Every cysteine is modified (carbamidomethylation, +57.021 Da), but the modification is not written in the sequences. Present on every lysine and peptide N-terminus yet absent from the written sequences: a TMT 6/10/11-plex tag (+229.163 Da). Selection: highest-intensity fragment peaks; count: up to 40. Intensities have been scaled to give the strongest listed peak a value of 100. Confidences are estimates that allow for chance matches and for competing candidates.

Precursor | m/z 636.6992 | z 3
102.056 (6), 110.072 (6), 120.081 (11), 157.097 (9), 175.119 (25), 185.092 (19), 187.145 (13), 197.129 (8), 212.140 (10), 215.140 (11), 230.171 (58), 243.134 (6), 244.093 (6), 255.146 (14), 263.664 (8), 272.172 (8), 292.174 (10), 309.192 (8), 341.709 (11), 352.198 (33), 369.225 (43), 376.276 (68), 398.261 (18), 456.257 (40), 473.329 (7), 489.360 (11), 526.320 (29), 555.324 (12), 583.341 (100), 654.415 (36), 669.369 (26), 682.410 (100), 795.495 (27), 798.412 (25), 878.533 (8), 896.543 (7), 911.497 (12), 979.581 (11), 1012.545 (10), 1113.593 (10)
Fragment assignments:
| m/z | ion |
|---|---|
| 175.119 | y1+ |
| 272.172 | y2+ |
| 369.225 | y3+ |
| 456.257 | y4+ |
| 555.324 | y5+ |
| 669.369 | y6+ |
| 798.412 | y7+ |
| 911.497 | y8+ |
| 1012.545 | y9+ |
| 1113.593 | y10+ |
| 398.261 | b2+ |
| 526.320 | b3+ |
| 583.341 | b4+ |
| 682.410 | b5+ |
| 795.495 | b6+ |
| 896.543 | b7+ |
| 255.146 | y2-NH3+ |
| 352.198 | y3-NH3+ |
| 878.533 | b7-H2O+ |
| 979.581 | b8-H2O+ |
| 654.415 | a5+ |
| 157.097 | internal GV |
| 185.092 | internal SP |
| 187.145 | internal IT-CO |
| 197.129 | internal IT-H2O |
| 215.140 | internal IT |
| 243.134 | internal LE |
| 244.093 | internal EN |
| 102.056 | E immonium |
| 230.171 | intact tag |
Possible identities: {"PAQGVITTLENVSPPR": "very high, 99%"}
Elemental formula: C81[13C]4H143N22[15N]O26
Share of listed intensity explained: 83%
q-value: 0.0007
Order not shown by the fragments: P1-A2

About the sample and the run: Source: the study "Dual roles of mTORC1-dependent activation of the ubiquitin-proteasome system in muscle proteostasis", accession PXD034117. Sample origin: Mus musculus. Sample details: material: skeletal muscle. The digest was prepared with trypsin. Instrument of acquisition: Q Exactive HF.